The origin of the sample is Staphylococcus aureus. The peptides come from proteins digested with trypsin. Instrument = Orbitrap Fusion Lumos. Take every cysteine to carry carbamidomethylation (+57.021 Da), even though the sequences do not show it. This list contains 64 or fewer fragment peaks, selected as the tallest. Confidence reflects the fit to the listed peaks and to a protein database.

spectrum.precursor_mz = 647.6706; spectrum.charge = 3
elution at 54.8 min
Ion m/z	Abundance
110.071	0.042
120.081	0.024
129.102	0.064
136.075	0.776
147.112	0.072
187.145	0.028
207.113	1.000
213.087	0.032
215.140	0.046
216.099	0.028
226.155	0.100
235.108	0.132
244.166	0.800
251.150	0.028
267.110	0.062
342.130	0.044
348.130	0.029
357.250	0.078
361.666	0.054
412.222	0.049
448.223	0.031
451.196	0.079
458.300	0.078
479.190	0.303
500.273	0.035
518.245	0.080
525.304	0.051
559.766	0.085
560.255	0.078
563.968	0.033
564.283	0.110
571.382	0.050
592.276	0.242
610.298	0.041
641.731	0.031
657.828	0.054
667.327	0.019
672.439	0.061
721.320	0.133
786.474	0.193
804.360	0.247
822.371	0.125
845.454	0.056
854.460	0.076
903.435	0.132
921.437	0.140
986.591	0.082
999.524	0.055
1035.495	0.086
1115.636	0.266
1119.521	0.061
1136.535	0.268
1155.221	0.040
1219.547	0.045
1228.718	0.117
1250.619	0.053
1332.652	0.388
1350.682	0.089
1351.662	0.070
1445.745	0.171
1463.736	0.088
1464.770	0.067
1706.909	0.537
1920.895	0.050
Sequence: AYPDEHIETVNTLTIPK
Probability: 99%
Modifications: none | Theoretical neutral mass: 1939.9891 Da | Error: +0.4 ppm | Matched intensity: 63% | Bonds covered: 11 of 16 | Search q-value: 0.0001 | Protein: Probable quinol oxidase subunit 2 (qoxA, Q99V36) | Taxon: Staphylococcus aureus
Peaks accounted for:
immonium H 110.071
y1-H2O 129.102
immonium Y 136.075
y1 147.112
internal TL-CO 187.145
a2 207.113
internal PD 213.087
internal TL 215.140
internal NT 216.099
y2-H2O 226.155
b2 235.108
y2 244.166
internal HI 251.150
internal EH 267.110
internal PDE 342.130
y3 357.250
y4 458.300
internal PDEH 479.190
y5 571.382
internal PDEHI 592.276
y6 672.439
internal PDEHIE 721.320
y7 786.474
y9 986.591
y10 1115.636
y11 1228.718
y15 1706.909